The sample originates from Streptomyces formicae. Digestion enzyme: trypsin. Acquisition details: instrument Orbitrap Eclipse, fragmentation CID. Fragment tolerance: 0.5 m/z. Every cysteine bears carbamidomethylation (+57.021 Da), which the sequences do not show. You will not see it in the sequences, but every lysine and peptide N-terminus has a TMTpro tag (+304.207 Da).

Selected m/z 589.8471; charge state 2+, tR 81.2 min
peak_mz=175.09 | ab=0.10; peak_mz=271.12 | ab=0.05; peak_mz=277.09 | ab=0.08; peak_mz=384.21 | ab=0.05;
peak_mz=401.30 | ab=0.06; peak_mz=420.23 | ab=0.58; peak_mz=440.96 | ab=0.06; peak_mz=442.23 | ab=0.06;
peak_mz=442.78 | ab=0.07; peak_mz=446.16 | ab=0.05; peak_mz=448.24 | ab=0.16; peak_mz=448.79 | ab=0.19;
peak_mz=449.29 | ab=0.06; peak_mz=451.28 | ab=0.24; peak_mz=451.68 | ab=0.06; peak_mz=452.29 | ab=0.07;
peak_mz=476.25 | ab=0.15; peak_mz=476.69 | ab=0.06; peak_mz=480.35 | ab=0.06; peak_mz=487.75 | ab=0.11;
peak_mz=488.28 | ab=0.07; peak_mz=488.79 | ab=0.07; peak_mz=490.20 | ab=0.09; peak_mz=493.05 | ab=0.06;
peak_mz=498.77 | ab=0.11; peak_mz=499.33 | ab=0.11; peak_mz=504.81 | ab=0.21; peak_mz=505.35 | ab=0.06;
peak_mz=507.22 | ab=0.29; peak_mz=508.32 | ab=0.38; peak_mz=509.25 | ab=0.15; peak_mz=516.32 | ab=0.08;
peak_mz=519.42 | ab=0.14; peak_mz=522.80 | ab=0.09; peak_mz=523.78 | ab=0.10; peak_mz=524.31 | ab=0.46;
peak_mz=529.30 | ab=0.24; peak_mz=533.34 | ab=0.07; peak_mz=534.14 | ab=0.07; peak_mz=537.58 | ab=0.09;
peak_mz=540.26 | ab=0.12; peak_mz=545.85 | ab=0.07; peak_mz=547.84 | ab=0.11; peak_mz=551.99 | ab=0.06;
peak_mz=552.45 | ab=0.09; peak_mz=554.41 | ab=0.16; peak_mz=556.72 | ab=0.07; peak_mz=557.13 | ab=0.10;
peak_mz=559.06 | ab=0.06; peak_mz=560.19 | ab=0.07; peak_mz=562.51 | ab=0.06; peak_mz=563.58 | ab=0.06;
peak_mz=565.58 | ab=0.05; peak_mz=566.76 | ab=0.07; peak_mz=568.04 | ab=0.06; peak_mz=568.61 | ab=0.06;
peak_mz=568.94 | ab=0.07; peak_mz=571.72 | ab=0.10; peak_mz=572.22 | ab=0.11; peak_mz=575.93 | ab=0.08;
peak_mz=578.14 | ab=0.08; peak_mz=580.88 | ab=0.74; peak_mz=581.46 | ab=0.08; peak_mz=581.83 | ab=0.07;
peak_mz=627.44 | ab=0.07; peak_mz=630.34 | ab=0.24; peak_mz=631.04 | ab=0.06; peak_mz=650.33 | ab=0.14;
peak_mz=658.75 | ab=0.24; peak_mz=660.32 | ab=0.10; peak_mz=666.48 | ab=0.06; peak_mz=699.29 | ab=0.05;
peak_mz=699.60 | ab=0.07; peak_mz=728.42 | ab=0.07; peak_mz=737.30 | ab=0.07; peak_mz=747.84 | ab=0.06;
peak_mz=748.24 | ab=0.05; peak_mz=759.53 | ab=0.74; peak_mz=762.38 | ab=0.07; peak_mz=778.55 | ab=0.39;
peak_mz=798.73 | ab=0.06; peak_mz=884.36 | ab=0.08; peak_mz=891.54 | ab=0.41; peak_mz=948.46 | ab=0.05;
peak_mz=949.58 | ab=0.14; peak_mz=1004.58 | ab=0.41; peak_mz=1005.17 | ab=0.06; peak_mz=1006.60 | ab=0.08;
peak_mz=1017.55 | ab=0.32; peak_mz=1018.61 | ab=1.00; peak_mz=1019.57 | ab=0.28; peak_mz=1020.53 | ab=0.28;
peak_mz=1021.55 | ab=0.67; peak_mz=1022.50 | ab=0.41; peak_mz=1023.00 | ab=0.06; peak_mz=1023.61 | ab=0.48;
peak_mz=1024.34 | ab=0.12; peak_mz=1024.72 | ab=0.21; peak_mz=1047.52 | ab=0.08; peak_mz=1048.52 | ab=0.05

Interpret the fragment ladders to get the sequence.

The uncharged mass of the precursor at m/z 589.8471 (2+) is 1177.680 Da.

y series from the C-terminal end, starting value H2O + H+ (19.018):
y1 175.09: +156.07 = R
y3 401.30: +226.21 = possibly E + P, or L/I + L/I
y4 529.30: +128.00 = Q
y5 660.32: +131.02 = M
y6 759.53: +99.21 = V
From the last y ion to the intact peptide (MH+): 419.16 = D with the terminal +304.21

b ladder, read from the N-terminal end, beginning with a proton (1.007):
b1 420.23: +419.22 = D with the terminal +304.21
b2 519.42: +99.19 = V
b3 650.33: +130.91 = M
b4 778.55: +128.22 = Q
b5 891.54: +112.99 = L/I
b6 1004.58: +113.04 = L/I
Beyond the last b ion, up to the whole peptide (MH+, less water): 156.10 = R

DVMQLLR is the matched peptide, and its calculated mass is 1177.681 Da. The masses do not tell L from I, so that choice is not read from the ladders.

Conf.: confident
Ions assigned:
m/z 175.09: y1
m/z 401.30: y3
m/z 529.30: y4
m/z 660.32: y5
m/z 759.53: y6
m/z 420.23: b1
m/z 519.42: b2
m/z 650.33: b3
m/z 778.55: b4
m/z 891.54: b5
m/z 1004.58: b6
m/z 580.88: prec-H2O++